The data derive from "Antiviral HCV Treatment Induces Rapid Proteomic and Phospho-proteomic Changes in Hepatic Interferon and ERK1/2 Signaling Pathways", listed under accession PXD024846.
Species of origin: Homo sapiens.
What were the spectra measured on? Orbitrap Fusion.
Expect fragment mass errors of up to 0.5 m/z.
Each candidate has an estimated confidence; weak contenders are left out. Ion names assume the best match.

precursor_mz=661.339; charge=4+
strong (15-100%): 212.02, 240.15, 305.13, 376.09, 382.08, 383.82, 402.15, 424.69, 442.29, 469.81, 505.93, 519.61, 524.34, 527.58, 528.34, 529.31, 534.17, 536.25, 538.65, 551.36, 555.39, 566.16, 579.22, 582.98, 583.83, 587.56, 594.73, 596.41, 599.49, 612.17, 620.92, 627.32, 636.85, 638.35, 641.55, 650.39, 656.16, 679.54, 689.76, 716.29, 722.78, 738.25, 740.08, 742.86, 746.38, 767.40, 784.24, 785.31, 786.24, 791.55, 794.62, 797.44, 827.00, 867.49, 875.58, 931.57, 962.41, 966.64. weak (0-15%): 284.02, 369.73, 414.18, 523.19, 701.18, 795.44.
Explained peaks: 376.09 -> y1 | 442.29 -> b2 | 523.19 -> y2 | 528.34 -> y11+++ | 555.39 -> b3 | 599.49 -> b9++ | 636.85 -> precursor-H3PO4++++ | 656.16 -> b10++ | 742.86 -> y11-H3PO4++ | 767.40 -> y5-NH3 or y18+++ | 784.24 -> y5 | 785.31 -> y5 isotope | 794.62 -> b6-H3PO4 | 795.44 -> b6-H3PO4 isotope | 931.57 -> y6
Potential peptides:
#1 [TMT6plex]-LVIGS[Phospho]LPAHLS[Phospho]PHM[Oxidation]FGGFK[TMT6plex] (99%)
Modifications: a TMT 6/10/11-plex tag on the N-terminus, phosphorylation on S5, phosphorylation on S11, oxidation on M14 and a TMT 6/10/11-plex tag on K19 | Molecular formula: C111[13C]8H188N26[15N]2O33P2S | Monoisotopic mass: 2641.3299 Da | Matched intensity: 27% | Bond coverage: 9 of 18 | Source protein: E3 ubiquitin-protein ligase ZNRF2 (ZNRF2, Q8NHG8) | Position in protein: 141-159 | Observed mass: 2641.327 Da | Order taken from the database: L1-V2, G4-A8, S11-H13, F15-G17